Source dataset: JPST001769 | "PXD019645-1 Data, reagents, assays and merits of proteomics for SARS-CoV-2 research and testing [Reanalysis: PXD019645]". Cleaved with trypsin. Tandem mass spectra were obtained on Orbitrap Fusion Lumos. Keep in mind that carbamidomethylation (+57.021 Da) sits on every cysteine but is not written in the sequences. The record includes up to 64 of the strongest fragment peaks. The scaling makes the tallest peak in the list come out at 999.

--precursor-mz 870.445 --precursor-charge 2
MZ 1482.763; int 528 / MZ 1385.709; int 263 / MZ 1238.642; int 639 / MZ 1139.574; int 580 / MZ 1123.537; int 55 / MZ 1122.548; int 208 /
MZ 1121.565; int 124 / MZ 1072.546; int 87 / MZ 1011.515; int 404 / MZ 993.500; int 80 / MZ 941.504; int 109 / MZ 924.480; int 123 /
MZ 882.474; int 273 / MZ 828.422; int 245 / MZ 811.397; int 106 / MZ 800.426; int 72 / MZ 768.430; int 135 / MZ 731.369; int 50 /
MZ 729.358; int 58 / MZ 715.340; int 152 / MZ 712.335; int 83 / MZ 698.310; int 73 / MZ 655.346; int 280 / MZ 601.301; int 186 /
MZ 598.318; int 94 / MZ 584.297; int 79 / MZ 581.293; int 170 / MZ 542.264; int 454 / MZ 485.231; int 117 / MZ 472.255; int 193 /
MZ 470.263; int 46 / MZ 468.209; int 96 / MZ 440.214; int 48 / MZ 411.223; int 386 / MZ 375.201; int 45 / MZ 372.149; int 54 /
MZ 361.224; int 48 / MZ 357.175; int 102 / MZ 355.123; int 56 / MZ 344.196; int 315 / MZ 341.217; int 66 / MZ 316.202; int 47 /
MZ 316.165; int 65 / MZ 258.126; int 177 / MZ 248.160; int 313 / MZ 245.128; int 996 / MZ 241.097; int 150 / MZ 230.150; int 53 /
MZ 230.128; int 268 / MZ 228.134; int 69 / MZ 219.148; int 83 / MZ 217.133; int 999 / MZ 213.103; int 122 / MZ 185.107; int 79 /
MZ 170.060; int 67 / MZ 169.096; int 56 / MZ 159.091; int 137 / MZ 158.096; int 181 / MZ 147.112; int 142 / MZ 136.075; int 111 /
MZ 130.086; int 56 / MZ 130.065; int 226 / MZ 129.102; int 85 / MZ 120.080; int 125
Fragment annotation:
147.11 → y(1)
248.16 → y(2)
411.22 → y(3)
542.26 → y(4)
655.35 → y(5)
768.43 → y(6)
882.47 → y(7)
1011.52 → y(8)
1139.57 → y(9)
1238.64 → y(10)
1385.71 → y(11)
1482.76 → y(12)
258.13 → b(2)
129.10 → y(1)-H2O
130.09 → y(1)-NH3
230.15 → y(2)-H2O
993.50 → y(8)-H2O
1121.57 → y(9)-H2O
1122.55 → y(9)-NH3
230.13 → a(2)
169.10 → int. AP
217.13 → int. PF-CO
228.13 → int. VQ
245.13 → int. PF
316.17 → int. APF
341.22 → int. NLL
344.20 → int. PFV
357.18 → int. VQE
372.15 → int. QEN
375.20 → int. FVQ
470.26 → int. ENLL
472.26 → int. PFVQ
485.23 → int. QENL
601.30 → int. PFVQE
715.34 → int. PFVQEN
120.08 → imm. F
136.08 → imm. Y
159.09 → imm. W
Possible identities:
#1 WAPFVQENLLMYTK, confident, 99%
Mods: none
Elemental formula: C83H122N18O21S
Calculated monoisotopic mass: 1738.8753 Da